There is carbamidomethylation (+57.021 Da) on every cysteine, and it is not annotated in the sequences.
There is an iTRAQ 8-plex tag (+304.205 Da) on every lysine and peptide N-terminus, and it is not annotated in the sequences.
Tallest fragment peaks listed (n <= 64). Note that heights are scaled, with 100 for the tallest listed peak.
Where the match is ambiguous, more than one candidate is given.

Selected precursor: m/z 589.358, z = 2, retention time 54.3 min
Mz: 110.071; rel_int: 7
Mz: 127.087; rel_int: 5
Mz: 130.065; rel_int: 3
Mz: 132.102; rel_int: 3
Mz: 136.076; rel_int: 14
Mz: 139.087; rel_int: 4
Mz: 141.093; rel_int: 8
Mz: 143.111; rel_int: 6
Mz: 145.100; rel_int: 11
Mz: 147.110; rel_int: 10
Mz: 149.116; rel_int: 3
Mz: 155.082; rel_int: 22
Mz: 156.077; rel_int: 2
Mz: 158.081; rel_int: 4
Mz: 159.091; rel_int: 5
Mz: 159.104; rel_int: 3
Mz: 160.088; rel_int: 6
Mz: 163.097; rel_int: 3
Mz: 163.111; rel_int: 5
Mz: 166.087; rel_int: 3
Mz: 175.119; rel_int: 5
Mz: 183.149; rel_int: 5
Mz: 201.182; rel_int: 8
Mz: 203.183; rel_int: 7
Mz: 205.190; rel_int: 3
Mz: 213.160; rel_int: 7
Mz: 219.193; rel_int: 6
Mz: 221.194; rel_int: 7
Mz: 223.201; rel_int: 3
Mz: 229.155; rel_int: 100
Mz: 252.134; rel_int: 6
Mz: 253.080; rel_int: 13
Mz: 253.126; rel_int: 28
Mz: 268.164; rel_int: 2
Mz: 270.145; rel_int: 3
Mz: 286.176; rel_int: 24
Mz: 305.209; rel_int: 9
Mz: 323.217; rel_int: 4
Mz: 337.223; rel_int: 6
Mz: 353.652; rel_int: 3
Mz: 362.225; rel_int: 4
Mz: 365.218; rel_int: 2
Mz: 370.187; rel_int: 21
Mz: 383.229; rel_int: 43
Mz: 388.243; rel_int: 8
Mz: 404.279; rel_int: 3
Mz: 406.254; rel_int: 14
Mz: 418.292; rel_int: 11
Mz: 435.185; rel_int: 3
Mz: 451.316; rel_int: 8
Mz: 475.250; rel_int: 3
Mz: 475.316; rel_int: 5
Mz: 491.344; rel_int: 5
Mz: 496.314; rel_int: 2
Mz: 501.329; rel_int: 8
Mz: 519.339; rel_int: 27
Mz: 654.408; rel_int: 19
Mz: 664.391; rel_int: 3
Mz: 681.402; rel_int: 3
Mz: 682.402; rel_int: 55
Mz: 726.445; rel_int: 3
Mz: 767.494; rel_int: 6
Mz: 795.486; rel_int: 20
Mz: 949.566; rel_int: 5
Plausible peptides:
- TLYLPGPL, probability 99%
Modifications: only the fixed ones; Theoretical neutral mass: 1176.7061 Da; Bond coverage: 7 of 7; Species: Penaeus vannamei; Precursor neutral mass: 1176.701 Da; Cleavage: one end was not made by the enzyme
Assignments: internal-PG-CO (127.09); y1 (132.10); imm Y (136.08); internal-PG (155.08); y2 (229.16); internal-PGP (252.13); y3-H2O (268.16); y3 (286.18); y4-H2O (365.22); y4 (383.23); b1 (406.25); a2 (491.34); y5 (496.31); b2-H2O (501.33); b2 (519.34); a3 (654.41); b3-H2O (664.39); b3 (682.40); a4 (767.49); b4 (795.49); b6 (949.57)

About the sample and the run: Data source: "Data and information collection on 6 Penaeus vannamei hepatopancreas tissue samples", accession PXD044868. Biological source: Penaeus vannamei. Enzyme used for proteolysis: trypsin. Data acquired on Q Exactive HF.